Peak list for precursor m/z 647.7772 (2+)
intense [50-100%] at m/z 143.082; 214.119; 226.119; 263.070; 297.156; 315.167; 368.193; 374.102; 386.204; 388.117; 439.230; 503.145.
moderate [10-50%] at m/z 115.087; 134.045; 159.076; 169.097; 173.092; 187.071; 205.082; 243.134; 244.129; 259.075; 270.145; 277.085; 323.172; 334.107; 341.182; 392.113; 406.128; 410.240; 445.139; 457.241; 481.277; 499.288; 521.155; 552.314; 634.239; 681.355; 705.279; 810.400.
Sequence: AAATAALEEM[Oxidation]DAD (almost certain)
Mods: oxidation on M10
Chemical formula: C51H83N13O24S
Calculated mass: 1293.5395 Da
Cleavages seen: 7 of 12
Precursor neutral mass: 1293.540 Da
Residues whose order the peaks leave open: L7-D11
Identified fragments: y1 (134.045), y2 (205.082), b2 (143.082), b3 (214.119), b4 (315.167), b5 (386.204), b6 (457.241), y2-H2O (187.071), b4-H2O (297.156), b5-H2O (368.193), b6-H2O (439.230), b7-H2O (552.314), b8-H2O (681.355), b9-H2O (810.400), a2 (115.087), int(AT) (173.092), int(AAT-H2O) (226.119), int(LE) (243.134), int(AAT) (244.129), int(EM[Oxidation]-H2O) (259.075), int(M[Oxidation]D) (263.070), int(EM[Oxidation]) (277.085), int(M[Oxidation]DA) (334.107), int(EM[Oxidation]D-H2O) (374.102), int(EEM[Oxidation]-H2O) (388.117), int(EM[Oxidation]D) (392.113), int(EEM[Oxidation]) (406.128), int(EEM[Oxidation]D) (521.155)

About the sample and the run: Enzymatic digestion was performed using trypsin. Setup: Orbitrap Fusion, HCD.